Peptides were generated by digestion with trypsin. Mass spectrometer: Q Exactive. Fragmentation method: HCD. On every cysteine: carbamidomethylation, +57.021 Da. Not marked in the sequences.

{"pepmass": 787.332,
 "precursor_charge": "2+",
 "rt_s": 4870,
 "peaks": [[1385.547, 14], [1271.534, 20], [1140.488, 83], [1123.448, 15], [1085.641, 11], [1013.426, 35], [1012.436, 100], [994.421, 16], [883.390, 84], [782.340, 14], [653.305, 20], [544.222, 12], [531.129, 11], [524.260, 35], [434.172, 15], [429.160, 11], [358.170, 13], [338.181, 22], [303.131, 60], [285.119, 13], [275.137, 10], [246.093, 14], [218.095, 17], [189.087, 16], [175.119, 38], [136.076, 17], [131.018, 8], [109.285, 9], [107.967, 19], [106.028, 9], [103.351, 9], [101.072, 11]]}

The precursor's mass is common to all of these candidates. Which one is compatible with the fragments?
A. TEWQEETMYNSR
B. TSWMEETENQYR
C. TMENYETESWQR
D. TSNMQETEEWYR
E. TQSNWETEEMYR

Answer: D (TSNMQETEEWYR).

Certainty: 99%
What each peak is: 175.12 [y1], 338.18 [y2], 524.26 [y3], 653.31 [y4], 782.34 [y5], 883.39 [y6], 1012.44 [y7], 1140.49 [y8], 1271.53 [y9], 189.09 [b2], 303.13 [b3], 434.17 [b4], 994.42 [y7-H2O], 285.12 [b3-H2O], 544.22 [b5-H2O], 275.14 [a3], 101.07 [Imm-Q], 136.08 [Imm-Y]